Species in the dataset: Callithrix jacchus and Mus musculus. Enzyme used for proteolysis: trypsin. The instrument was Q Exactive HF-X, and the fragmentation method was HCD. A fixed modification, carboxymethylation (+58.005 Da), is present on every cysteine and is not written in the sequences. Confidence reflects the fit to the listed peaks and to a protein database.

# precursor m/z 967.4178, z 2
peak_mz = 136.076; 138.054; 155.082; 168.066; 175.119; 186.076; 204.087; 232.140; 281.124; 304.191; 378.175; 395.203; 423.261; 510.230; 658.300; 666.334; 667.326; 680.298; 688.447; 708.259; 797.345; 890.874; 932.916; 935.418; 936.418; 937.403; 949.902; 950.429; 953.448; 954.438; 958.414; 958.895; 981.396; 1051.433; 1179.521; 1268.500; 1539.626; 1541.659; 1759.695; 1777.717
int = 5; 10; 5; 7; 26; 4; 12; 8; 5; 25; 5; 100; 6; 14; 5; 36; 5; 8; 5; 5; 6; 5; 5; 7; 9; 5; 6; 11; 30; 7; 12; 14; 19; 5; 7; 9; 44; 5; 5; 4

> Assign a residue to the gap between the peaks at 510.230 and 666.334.
A difference of 156.104 is observed; it matches arginine (R), residue mass 156.101.

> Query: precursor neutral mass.
It is 1932.821 Da, since (m/z − 1.00728) × 2 gives that value.

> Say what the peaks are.
136.076 -> imm. Y; 155.082 -> b2; 175.119 -> y1; 232.140 -> y2; 281.124 -> b4-H2O; 378.175 -> y3-NH3; 395.203 -> y3; 510.230 -> y4; 666.334 -> y5; 680.298 -> y11(2+); 935.418 -> y8-H2O; 936.418 -> y8-NH3; 953.448 -> y8; 958.414 -> prec-H2O(2+); 958.895 -> prec-NH3(2+); 981.396 -> b9; 1051.433 -> y9-NH3; 1179.521 -> y10-NH3; 1268.500 -> b12; 1539.626 -> b14; 1759.695 -> b16

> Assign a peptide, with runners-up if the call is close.
GPGSFEYQDTADRDYGR
Confidence in the match: very strong
Close rivals: none found

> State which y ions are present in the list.
y1, y2, y3, y4, y5, y8 and y11.

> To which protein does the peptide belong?
Bassoon presynaptic cytomatrix protein (BSN, F6T4B8, Callithrix jacchus), residues 1226 to 1242.

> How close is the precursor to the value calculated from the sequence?
The m/z calculates to 967.4192, so the error is -1.4 ppm.